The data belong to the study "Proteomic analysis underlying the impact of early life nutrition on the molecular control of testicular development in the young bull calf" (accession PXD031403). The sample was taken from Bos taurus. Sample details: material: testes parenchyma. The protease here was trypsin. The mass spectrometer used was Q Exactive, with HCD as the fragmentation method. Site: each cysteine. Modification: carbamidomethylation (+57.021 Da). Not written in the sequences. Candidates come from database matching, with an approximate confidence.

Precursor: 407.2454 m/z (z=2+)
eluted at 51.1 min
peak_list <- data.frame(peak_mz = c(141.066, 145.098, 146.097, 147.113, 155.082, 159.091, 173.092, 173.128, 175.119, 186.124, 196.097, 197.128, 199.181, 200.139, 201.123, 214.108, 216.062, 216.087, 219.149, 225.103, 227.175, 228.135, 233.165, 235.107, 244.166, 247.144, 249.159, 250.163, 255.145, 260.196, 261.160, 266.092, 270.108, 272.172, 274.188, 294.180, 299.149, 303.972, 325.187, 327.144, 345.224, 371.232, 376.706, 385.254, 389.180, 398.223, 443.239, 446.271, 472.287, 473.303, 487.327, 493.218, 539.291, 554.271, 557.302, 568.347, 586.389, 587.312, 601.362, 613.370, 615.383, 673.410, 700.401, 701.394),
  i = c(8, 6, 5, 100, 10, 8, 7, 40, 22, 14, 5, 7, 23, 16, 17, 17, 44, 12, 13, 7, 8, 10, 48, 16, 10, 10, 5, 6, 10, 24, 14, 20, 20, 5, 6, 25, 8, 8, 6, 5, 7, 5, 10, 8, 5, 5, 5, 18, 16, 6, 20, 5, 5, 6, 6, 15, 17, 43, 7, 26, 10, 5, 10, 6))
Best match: LLDSLPR (near certain, 99%)
Formula: C36H64N10O11
Monoisotopic mass: 812.4756 Da
Precursor mass error: +0.8 ppm
Matched intensity: 17%
Source protein: Lon protease homolog 2, peroxisomal (LONP2, Q3SX23)
Order not shown by the fragments: none
Peak identities: y1+ (175.119), a2+ (199.181), b2+ (227.175), y4-NH3++ (228.135), y2-NH3+ (255.145), y2+ (272.172), y3+ (385.254), y4+ (472.287), y5+ (587.312), y6+ (700.401)